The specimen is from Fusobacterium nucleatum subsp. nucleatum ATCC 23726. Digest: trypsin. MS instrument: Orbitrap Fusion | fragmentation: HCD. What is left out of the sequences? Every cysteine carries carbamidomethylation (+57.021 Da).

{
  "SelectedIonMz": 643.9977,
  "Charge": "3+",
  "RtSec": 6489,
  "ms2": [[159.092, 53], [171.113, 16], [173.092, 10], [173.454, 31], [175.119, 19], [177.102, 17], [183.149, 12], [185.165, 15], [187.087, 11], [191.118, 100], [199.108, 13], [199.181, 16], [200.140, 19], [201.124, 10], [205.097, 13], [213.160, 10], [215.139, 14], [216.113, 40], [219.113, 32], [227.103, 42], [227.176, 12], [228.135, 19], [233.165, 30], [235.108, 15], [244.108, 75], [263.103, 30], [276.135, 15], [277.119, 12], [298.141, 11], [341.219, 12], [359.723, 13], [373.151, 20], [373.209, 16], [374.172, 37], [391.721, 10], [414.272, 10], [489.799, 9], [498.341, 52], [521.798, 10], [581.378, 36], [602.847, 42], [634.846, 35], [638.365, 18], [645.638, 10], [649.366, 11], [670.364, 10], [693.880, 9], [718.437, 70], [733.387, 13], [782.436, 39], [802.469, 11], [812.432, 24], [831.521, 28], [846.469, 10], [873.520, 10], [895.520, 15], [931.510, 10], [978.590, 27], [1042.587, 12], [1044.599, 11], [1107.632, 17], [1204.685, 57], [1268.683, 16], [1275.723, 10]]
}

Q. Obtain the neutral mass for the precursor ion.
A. The neutral mass is 1928.971 Da, from (m/z − 1.00728) × 3.

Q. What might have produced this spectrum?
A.
- AFGWEAPEFIHM(ox)PLLR - 0.99

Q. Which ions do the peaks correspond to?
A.
mz,ion
159.092,imm. W
175.119,y1
191.118,a2
219.113,b2
276.135,b3
298.141,int(EAP)
359.723,y6-CH4SO²⁺
373.151,int(GWE)
374.172,int(PEF)
391.721,y6²⁺
489.799,y8-CH4SO²⁺
498.341,y4
521.798,y8²⁺
581.378,y5-CH4SO
602.847,y10-CH4SO²⁺
634.846,y10²⁺
638.365,y11-CH4SO²⁺
670.364,y11²⁺
718.437,y6-CH4SO
782.436,y6
831.521,y7-CH4SO
895.520,y7
978.590,y8-CH4SO
1042.587,y8
1107.632,y9-CH4SO
1204.685,y10-CH4SO
1268.683,y10
1275.723,y11-CH4SO